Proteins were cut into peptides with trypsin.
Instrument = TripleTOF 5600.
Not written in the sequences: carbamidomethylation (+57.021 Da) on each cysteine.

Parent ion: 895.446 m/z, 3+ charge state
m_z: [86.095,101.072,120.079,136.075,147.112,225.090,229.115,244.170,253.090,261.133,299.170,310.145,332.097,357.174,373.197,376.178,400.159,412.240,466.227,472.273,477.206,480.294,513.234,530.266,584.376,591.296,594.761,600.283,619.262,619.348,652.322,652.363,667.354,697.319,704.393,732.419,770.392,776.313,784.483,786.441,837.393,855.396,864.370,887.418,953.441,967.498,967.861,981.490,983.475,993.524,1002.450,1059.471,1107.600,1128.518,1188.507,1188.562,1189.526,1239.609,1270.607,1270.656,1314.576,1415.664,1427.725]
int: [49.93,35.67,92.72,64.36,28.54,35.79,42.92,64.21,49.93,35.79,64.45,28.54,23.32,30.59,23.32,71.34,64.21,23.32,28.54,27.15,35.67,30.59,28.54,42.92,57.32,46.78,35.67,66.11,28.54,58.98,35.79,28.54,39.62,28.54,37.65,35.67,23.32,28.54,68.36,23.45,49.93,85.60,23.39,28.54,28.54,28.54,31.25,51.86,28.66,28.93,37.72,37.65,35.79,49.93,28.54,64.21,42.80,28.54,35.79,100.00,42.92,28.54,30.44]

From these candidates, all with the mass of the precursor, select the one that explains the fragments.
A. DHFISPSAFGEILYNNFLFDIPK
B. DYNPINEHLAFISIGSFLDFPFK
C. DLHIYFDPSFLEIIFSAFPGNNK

Answer: A
Per candidate, the matched b and y ions number 16 for A, 1 for B and 3 for C.

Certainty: 0.99
Peaks accounted for: 1270.66 -> y10; 120.08 -> imm F; 855.40 -> b8; 600.28 -> b5; 136.08 -> imm Y; 244.17 -> y2; 400.16 -> b3; 619.35 -> y5; 86.10 -> imm L/I; 253.09 -> b2; 837.39 -> b8-H2O; 1002.45 -> b9; 1059.47 -> b10; 1107.60 -> y9; 594.76 -> b11++; 732.42 -> y6; 993.52 -> y8; 147.11 -> y1; 513.23 -> b4; 697.32 -> b6; 1188.51 -> b11; 472.27 -> y4